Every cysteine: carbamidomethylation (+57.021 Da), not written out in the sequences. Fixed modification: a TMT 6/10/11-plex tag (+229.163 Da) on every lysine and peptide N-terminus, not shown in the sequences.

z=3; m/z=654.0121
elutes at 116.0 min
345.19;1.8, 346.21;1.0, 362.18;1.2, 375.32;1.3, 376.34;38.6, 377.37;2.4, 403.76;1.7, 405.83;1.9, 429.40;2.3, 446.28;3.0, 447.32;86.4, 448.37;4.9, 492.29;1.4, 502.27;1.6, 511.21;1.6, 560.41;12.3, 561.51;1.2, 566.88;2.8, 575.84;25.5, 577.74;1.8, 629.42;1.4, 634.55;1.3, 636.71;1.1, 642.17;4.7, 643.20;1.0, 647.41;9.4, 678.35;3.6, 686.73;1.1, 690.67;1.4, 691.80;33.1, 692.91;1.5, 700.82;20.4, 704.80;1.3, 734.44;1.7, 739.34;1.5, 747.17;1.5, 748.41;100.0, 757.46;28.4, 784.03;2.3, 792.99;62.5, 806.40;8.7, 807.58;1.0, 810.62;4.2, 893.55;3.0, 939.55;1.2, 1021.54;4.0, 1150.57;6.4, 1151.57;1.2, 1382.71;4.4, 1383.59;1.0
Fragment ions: 748.41 -> b10-H2O^2, 447.32 -> y2, 792.99 -> b11^2, 376.34 -> y1, 691.80 -> b9-H2O^2, 757.46 -> b10^2, 575.84 -> b7^2, 700.82 -> b9^2, 560.41 -> y3, 647.41 -> y4, 806.40 -> b4, 1150.57 -> b7, 448.37 -> y2 isotope, 642.17 -> y9^2, 1382.71 -> b9-H2O, 810.62 -> y5, 1021.54 -> b6, 678.35 -> b3, 893.55 -> b5, 566.88 -> b7-H2O^2, 377.37 -> y1 isotope, 429.40 -> y2-H2O, 784.03 -> b11-H2O^2, 561.51 -> y3 isotope, 1151.57 -> b7 isotope, 939.55 -> y6, 807.58 -> b4 isotope
Candidates:
  DFWQSQEYSLAK, confident, 99%
Chemical formula: C85[13C]8H136N18[15N]2O26
Calculated monoisotopic mass: 1959.0144 Da
Explained intensity: 93%
Bond coverage: 9 of 11
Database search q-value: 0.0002
Protein: CAAX prenyl protease (PAPYR_438, A0ABQ8UZI0)
Organism: Paratrimastix pyriformis
Residues whose order the peaks leave open: D1-W3

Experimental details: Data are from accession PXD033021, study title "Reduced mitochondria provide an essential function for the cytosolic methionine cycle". The origin of the sample is Paratrimastix pyriformis. Conditions of this sample: material: cells; tmt channels: differential centrifugation subcellular fractions (LOPIT). Enzyme: trypsin. Instrument: Orbitrap Fusion (fragmentation by CID). Low-resolution MS/MS; allow 0.5 m/z on fragment masses.